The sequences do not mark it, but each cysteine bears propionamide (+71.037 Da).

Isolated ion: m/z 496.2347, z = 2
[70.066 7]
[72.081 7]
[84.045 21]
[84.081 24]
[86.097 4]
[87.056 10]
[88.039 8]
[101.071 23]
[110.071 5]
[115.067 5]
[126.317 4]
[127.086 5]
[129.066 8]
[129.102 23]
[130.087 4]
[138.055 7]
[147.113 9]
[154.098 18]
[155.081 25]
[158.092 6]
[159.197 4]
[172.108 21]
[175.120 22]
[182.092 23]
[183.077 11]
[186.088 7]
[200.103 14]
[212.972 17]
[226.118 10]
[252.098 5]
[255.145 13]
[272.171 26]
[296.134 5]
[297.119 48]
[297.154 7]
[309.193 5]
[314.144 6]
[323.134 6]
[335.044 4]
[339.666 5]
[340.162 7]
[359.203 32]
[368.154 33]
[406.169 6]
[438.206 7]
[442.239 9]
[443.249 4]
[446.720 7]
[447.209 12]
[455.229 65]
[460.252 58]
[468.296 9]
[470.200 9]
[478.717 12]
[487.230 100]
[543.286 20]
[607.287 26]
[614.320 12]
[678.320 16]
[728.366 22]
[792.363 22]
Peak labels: 70.066 [imm P], 84.045 [imm Q-NH3], 87.056 [imm N], 101.071 [a1+], 158.092 [y1-NH3+], 172.108 [a2+], 175.120 [y1+], 182.092 [b2-H2O+], 183.077 [b2-NH3+], 186.088 [int. AN], 200.103 [b2+], 255.145 [y2-NH3+], 272.171 [y2+], 296.134 [b3-H2O+], 297.119 [b3-NH3+], 314.144 [b3+], 339.666 [y6++], 359.203 [y3+], 368.154 [b4-NH3+], 442.239 [y4-H2O+], 460.252 [y4+], 487.230 [p-H2O++], 543.286 [y5-CH4SO+], 607.287 [y5+], 678.320 [y6+], 728.366 [y7-CH4SO+], 792.363 [y7+]
Best hit: QANAM[+15.9949]TSPR
P(correct): 99%
PTMs: oxidation on M5; Formula: C38H66N14O15S; Error: -0.4 ppm

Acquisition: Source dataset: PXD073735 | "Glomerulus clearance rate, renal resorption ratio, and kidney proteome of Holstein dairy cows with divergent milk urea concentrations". The sample analysed here came from Bos taurus. Recorded for this sample: strain: German Holstein; material: kidney cortex and medulla; medium: total mixed ration, 15% crude protein. The protein sample was treated with trypsin for digestion. Measured on Q Exactive HF.